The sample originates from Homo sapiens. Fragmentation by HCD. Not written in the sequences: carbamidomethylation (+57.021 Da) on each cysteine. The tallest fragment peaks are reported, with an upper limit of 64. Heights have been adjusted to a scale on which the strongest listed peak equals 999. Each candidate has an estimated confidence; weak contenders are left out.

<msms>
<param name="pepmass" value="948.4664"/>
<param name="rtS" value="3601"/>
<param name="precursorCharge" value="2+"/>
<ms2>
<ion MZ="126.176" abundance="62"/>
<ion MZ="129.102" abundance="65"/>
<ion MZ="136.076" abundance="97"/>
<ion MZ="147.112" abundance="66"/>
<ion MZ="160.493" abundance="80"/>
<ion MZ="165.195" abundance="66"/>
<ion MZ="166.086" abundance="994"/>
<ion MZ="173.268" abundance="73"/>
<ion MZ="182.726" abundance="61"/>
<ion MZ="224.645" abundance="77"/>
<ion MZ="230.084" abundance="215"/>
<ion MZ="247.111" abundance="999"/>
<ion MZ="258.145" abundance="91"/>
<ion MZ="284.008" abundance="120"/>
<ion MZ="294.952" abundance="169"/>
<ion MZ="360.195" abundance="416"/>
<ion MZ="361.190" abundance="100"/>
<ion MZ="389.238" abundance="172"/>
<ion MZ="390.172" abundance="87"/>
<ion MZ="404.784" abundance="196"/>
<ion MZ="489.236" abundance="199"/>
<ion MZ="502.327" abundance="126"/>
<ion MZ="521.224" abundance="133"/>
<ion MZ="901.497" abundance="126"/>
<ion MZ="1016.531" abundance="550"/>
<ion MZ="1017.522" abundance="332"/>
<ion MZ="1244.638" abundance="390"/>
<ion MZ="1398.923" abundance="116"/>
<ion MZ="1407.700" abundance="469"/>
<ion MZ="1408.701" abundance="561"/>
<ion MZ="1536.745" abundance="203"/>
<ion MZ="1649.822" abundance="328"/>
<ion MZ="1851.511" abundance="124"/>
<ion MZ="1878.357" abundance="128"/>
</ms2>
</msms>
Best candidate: VM[+15.9949]LEYDIDEAQALLEK
Match confidence: confident
Lower-ranked matches: -
Molecular formula: C83H134N18O30S
Mass error: -2.7 ppm
Explained intensity: 64%
Protein match: Prefoldin subunit 3 (VBP1, P61758)
Residues whose order the peaks leave open: V1-M2, D6-I7, E9-A12, L14-E15
Explained peaks: 129.102 = y_1-H2O+, 136.076 = imm Y, 147.112 = y_1+, 247.111 = b_2+, 258.145 = y_2-H2O+, 360.195 = b_3+, 389.238 = y_3+, 390.172 = internal M[+15.9949]LE, 489.236 = b_4+, 502.327 = y_4+, 521.224 = internal LEYD, 901.497 = y_8+, 1016.531 = y_9+, 1244.638 = y_11+, 1407.700 = y_12+, 1408.701 = y_12+ iso1, 1536.745 = y_13+, 1649.822 = y_14+